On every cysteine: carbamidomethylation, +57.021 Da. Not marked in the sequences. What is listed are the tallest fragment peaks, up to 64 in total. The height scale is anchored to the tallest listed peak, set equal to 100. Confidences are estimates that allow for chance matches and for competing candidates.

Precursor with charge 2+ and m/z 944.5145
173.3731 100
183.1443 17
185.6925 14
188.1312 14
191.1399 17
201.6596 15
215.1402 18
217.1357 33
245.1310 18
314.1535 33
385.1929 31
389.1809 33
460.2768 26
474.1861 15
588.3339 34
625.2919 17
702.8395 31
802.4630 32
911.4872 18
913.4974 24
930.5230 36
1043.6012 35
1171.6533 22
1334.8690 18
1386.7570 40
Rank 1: MLSAVSQQIQTIQEALK (secure, 99%)
Formula: C81H142N22O27S | Error: +0.5 ppm | Intensity explained: 55% | Measured neutral mass: 1887.014 Da | Stretches of unproven order: M1-L2, S3-V5, S6-Q7, T11-I12, E14-K17
Ions assigned:
460.28: y(4)
588.33: y(5)
802.46: y(7)
930.52: y(8)
1043.60: y(9)
1171.65: y(10)
1386.76: y(12)
245.13: b(2)
913.50: y(8)-NH3
314.15: b(3)-H2O
385.19: b(4)-H2O
217.14: a(2)
215.14: int(TI)

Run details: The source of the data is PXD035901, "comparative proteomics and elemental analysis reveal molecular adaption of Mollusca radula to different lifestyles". The analysed material came from Acyrthosiphon pisum. Proteomics of mollusc radulae compares the nonmineralized octopus radula with the iron-mineralized chiton radula to find proteins linked to mineralization and feeding lifestyle. This deposit holds a single label-free run of chiton radula. Conditions of this sample: material: radula. The protein sample was treated with trypsin for digestion. How were the spectra acquired? On LTQ Orbitrap Velos, using HCD.